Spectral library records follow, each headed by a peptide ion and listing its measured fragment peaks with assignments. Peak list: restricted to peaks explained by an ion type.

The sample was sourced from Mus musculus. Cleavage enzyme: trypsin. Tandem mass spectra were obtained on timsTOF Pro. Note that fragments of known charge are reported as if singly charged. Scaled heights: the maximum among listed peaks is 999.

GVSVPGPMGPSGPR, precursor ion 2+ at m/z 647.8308
952.464; 999 "y10" | 855.412; 145 "y9" |
798.388; 101 "y8" | 570.294; 65 "y6" |
526.269; 35 "y11++" | 701.335; 33 "y7" |
325.184; 33 "b4-H2O" | 244.126; 19 "b3" |
1138.570; 19 "y12" | 513.272; 19 "y5" |
935.445; 14 "y10-NH3" | 226.115; 11 "b3-H2O" |
1051.541; 11 "y11"
Assignment confidence: 99%

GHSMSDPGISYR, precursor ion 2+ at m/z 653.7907
692.368; 999 "y6" | 1112.501; 318 "y10" |
894.427; 218 "y8" | 615.214; 86 "b6" |
807.399; 71 "y7" | 1025.474; 68 "y9" |
1094.491; 44 "y10-H2O" | 675.343; 44 "y6-NH3" |
282.117; 34 "b3" | 425.210; 32 "y3" |
616.274; 29 "y11-H2O++" | 482.173; 22 "b5-H2O"
Assignment confidence: 99%